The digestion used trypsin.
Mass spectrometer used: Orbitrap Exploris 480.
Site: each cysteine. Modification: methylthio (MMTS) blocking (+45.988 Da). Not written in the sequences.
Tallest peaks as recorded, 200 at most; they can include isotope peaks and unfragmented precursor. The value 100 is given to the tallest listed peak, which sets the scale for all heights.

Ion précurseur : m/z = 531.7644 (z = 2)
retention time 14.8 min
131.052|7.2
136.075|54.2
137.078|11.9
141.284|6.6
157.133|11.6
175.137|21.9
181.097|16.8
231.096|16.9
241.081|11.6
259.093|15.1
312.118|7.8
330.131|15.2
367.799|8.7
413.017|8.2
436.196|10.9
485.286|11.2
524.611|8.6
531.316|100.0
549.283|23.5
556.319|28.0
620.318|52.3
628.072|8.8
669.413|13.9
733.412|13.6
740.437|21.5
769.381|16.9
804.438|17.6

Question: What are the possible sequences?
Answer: {"EEALALM[+15.9949]NR": "99%"}

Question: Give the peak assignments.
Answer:
231.096  a2
241.081  b2-H2O
259.093  b2
312.118  b3-H2O
330.131  b3
436.196  y3
485.286  y4-CH4SO
549.283  y4
556.319  y5-CH4SO
620.318  y5
733.412  y6
804.438  y7